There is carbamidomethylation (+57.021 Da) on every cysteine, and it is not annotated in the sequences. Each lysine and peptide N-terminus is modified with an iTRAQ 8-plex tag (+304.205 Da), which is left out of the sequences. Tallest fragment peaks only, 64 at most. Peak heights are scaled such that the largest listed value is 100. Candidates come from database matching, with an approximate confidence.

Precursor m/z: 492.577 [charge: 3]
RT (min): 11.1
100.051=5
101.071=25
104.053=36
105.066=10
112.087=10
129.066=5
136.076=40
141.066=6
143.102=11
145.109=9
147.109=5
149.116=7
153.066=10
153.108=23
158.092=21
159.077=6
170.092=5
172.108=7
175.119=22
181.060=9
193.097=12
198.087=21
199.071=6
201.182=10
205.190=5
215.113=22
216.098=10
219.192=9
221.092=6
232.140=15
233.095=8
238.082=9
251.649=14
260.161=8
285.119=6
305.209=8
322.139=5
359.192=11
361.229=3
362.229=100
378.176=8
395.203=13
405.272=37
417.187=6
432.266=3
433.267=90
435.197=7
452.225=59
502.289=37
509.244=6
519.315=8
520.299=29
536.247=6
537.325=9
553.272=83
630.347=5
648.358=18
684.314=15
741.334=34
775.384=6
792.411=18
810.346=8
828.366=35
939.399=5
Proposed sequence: GASQAGM[+15.9949]TGYGR
P(correct): 99%
Chemical formula: C53[13C]7H98N19[15N]O21S | Calculated mass: 1474.7141 Da | Cleavages seen: 9 of 11 | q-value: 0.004 | Observed mass: 1474.709 Da
Identified fragments: imm(Q) = 101.071 | imm(M) = 104.053 | imm(R-17) = 112.087 | int AG = 129.066 | imm(Y) = 136.076 | int AS-18 = 141.066 | y1-17 = 158.092 | int AS = 159.077 | y1 = 175.119 | int GY-28 = 193.097 | int SQ-18 = 198.087 | y2-17 = 215.113 | int SQ = 216.098 | int GY = 221.092 | y2 = 232.140 | int TGY = 322.139 | b1 = 362.229 | y3-17 = 378.176 | y3 = 395.203 | a2 = 405.272 | b2 = 433.267 | y4-17 = 435.197 | y4 = 452.225 | b3-18 = 502.289 | b3 = 520.299 | y5-17 = 536.247 | y5 = 553.272 | b4-18 = 630.347 | b4 = 648.358 | y8 = 828.366 | y9-17 = 939.399

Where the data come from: Digestion protease: trypsin. Spectrometer: Q Exactive.